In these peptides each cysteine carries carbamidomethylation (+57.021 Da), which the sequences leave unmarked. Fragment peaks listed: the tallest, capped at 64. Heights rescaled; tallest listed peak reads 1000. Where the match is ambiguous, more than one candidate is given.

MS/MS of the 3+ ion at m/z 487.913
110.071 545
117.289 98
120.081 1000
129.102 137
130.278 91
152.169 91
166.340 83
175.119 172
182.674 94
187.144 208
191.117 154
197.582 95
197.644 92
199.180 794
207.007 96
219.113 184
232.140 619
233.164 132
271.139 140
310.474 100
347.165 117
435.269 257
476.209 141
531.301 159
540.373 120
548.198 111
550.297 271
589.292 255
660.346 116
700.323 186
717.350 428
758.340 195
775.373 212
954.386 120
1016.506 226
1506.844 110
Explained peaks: 175.12 is y1 +R | 435.27 is y3 +LF | 550.30 is y4 +D | 531.30 is b4 | 660.35 is b5 +E | 775.37 is b6 +D | 758.34 is b6-NH3 | 110.07 is Imm-H | 120.08 is Imm-F
Match: RIFNEDHDLFR
Posterior probability: 0.99
Other candidates: none
Elemental formula: C65H96N20O19
Calculated mass: 1460.7161 Da
Matched intensity: 37%
Bond coverage: 6 of 10
Protein's organism: Sparus aurata
Residues the ladder does not order: R1-N4, L9-F10

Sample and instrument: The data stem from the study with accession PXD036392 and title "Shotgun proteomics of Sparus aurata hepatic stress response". Derived from Sparus aurata. Sample conditions: material: liver; trial: overcrowding; time: 54 days. The proteins were cleaved with trypsin. The instrument used was Q Exactive.